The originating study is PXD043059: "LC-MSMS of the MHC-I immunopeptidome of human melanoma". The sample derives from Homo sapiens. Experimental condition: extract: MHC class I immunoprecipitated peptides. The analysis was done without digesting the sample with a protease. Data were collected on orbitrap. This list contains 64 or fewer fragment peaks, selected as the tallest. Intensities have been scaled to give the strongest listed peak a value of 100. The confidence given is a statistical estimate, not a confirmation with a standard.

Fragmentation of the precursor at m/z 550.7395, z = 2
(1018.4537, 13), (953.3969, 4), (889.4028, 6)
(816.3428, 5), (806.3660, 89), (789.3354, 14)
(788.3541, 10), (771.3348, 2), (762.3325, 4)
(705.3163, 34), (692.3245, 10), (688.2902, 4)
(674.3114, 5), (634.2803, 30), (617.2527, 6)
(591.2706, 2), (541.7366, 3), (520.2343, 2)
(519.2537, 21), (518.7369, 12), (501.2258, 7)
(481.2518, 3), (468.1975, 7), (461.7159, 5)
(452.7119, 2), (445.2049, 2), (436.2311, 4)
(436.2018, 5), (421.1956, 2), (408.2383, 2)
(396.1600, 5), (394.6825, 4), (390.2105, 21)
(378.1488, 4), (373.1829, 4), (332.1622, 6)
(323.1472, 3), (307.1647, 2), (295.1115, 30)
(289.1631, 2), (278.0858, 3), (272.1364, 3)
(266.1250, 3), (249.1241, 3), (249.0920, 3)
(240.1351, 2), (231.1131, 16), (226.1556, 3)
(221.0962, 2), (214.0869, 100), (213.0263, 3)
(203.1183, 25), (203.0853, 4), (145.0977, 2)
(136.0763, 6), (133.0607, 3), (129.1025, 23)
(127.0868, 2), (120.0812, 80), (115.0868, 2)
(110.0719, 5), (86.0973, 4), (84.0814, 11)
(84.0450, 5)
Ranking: {"FM[+15.9949]TADETRN": "99%"}
Molecular formula: C44H69N13O18S; Calculated monoisotopic mass: 1099.4604 Da; Cleavages seen: 8 of 8; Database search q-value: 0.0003; Source protein: CD44 antigen (CD44, P16070); Residues: 724-732; Taxon: Homo sapiens; Order taken from the database: none
Identified fragments: 84.0450 imm E-18 | 120.0812 imm F | 133.0607 y1 | 221.0962 int. M[+15.9949]T-28 | 231.1131 b2-64 | 249.0920 int. M[+15.9949]T | 272.1364 y2-17 | 289.1631 y2 | 295.1115 b2 | 332.1622 b3-64 | 373.1829 y3-17 | 378.1488 b3-18 | 390.2105 y3 | 394.6825 y7-18^2+ | 396.1600 b3 | 468.1975 y8-18^2+ | 518.7369 p-64^2+ | 519.2537 y4 | 541.7366 p-18^2+ | 617.2527 y5-17 | 634.2803 y5 | 688.2902 y6-17 | 705.3163 y6 | 788.3541 y7-18 | 789.3354 y7-17 | 806.3660 y7 | 889.4028 y8-64 | 953.3969 y8